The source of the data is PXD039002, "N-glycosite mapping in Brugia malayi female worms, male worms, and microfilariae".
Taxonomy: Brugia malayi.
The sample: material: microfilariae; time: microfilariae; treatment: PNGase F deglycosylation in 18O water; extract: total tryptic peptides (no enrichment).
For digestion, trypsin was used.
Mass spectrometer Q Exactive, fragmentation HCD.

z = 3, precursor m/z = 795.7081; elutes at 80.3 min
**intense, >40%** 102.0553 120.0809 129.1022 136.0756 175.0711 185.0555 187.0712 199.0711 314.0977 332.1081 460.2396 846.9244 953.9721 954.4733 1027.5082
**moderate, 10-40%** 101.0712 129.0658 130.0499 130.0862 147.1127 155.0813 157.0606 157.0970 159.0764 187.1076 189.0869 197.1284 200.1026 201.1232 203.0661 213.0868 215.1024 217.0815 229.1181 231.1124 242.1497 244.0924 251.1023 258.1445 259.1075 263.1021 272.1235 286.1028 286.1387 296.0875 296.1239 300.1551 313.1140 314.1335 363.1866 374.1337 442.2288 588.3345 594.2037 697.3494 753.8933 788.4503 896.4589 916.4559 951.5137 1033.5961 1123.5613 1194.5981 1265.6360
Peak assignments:
101.0712	immonium Q
102.0553	immonium E
120.0809	immonium F
129.0658	internal AG
129.1022	y1-H2O
130.0862	y1-NH3
136.0756	immonium Y
147.1127	y1
157.0970	internal VG
159.0764	internal GE-CO
175.0711	a2
185.0555	b2-H2O
187.0712	internal GE
187.1076	internal DV-CO
189.0869	internal SE-CO
199.0711	internal SE-H2O
200.1026	internal QA
201.1232	internal SI
203.0661	b2
215.1024	internal DV
217.0815	internal SE
242.1497	internal IQ
244.0924	internal AGD
251.1023	internal YS
258.1445	y2-H2O
263.1021	internal FD
272.1235	internal DVG
286.1387	internal VGE
296.1239	internal PSE-H2O
300.1551	internal GEI
314.0977	b3-H2O
314.1335	internal PSE
332.1081	b3
363.1866	y3
442.2288	y4-H2O
460.2396	y4
588.3345	y5
594.2037	b5
697.3494	y13^2+
753.8933	y14^2+
788.4503	y7
846.9244	y16^2+
896.4589	y17^2+
951.5137	y8
953.9721	y18^2+
954.4733	y18^2+ iso1
1027.5082	y19^2+
1123.5613	y10
1194.5981	y11
1265.6360	y12
Proposed peptide: DSEFDVGEIQAAGDYSIKPSEK
Match confidence: 99%
Molecular formula: C103H157N25O40; Precursor mass error: +0.2 ppm; Share of listed intensity explained: 87%; Taxon: Brugia malayi